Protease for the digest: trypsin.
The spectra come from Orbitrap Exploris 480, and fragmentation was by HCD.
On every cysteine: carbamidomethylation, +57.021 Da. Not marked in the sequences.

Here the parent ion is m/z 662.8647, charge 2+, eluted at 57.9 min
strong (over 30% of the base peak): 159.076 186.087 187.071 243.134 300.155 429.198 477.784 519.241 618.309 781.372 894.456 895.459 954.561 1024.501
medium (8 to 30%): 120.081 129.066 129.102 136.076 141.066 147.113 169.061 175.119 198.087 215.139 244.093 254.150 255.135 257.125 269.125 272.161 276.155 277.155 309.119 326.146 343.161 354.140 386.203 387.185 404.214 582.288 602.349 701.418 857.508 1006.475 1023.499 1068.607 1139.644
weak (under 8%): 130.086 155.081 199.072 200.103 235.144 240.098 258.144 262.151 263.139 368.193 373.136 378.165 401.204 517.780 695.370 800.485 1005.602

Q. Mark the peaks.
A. 129.102 y(1)-H2O, 130.086 y(1)-NH3, 147.113 y(1), 169.061 b(2)-NH3, 186.087 b(2), 240.098 b(3)-NH3, 254.150 internal PGV, 257.125 b(3), 269.125 internal NPG, 343.161 internal NDL, 354.140 b(4)-NH3, 368.193 internal NPGV, 477.784 y(9)++, 582.288 internal PGVVND, 602.349 y(5), 701.418 y(6), 800.485 y(7), 857.508 y(8), 954.561 y(9), 1068.607 y(10), 1139.644 y(11)

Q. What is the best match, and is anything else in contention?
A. GQANPGVVNDLLK (almost certain, 99%)

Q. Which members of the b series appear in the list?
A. b2 and b3.